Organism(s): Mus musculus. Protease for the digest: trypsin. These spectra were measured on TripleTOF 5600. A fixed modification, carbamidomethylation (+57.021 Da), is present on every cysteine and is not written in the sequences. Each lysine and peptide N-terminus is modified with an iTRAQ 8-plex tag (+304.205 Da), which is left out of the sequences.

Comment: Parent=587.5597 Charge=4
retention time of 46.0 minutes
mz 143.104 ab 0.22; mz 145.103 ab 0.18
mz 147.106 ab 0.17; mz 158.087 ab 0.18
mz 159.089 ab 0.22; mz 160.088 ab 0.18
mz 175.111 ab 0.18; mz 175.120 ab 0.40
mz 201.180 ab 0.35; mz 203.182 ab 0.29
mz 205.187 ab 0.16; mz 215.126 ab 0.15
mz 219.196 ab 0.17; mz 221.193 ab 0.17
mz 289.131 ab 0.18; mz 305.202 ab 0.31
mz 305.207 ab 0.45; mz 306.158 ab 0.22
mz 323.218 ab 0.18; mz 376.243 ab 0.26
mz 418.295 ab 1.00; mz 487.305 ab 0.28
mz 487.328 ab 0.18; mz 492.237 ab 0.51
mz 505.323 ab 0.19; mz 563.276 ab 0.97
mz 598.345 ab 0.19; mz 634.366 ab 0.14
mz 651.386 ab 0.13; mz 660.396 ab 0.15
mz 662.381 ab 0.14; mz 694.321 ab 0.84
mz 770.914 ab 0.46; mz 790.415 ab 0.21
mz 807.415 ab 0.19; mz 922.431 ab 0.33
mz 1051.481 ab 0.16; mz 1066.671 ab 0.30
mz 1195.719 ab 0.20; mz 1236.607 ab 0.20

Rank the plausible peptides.
LSEKETEDLMAWMR (firm, 99%)

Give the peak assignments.
175.120: y1
306.158: y2
492.237: y3
563.276: y4
694.321: y5
807.415: y6
922.431: y7
1051.481: y8
418.295: b1
505.323: b2
634.366: b3
1066.671: b4
1195.719: b5
770.914: b8(2+)
289.131: y2-NH3
487.328: b2-H2O

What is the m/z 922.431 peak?
Ion: y7. m/z: 922.431. Corresponds to the last 7 residues (DLMAWMR), charge 1+.

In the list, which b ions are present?
b1, b2, b3, b4, b5 and b8.

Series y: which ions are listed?
y1, y2, y3, y4, y5, y6, y7 and y8.

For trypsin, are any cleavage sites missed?
Number missed: 1, directly after K4.